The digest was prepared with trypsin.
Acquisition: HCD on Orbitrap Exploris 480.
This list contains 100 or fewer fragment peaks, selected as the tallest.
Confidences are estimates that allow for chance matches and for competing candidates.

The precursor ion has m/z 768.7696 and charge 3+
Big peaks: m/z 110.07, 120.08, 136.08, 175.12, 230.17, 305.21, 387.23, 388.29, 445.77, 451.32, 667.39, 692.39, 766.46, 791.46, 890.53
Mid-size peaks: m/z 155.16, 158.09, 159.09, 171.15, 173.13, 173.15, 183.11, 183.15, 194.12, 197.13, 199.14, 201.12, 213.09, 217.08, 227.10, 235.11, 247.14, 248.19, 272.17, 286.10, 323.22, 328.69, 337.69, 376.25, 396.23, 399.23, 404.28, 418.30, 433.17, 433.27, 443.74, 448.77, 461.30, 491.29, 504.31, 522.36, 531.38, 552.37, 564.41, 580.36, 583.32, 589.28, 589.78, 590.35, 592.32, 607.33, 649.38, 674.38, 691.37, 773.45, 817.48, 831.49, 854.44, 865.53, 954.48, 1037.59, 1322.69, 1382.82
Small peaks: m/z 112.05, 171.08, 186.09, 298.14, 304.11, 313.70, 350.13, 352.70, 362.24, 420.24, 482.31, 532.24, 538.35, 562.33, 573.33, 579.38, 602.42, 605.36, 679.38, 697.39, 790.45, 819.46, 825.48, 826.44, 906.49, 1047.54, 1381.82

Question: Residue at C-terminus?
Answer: The residue is lysine (K).

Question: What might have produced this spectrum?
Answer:
- [+304.2071]-QASTVVFSDTVVVSEK[+304.2071] (prob. 0.99)

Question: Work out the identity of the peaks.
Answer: y1 at 451.32 | y2 at 580.36 | y3 at 667.39 | y4 at 766.46 | y5 at 865.53 | b1 at 433.27 | b2 at 504.31 | b4 at 692.39 | b5 at 791.46 | b6 at 890.53 | b7 at 1037.59 | y3-18 at 649.38 | b3-18 at 573.33 | b4-18 at 674.38 | b5-18 at 773.45 | b10-18 at 1322.69 | internal SDT-18 at 286.10 | internal SDT at 304.11 | internal FSD at 350.13 | F immonium at 120.08 | intact tag at 305.21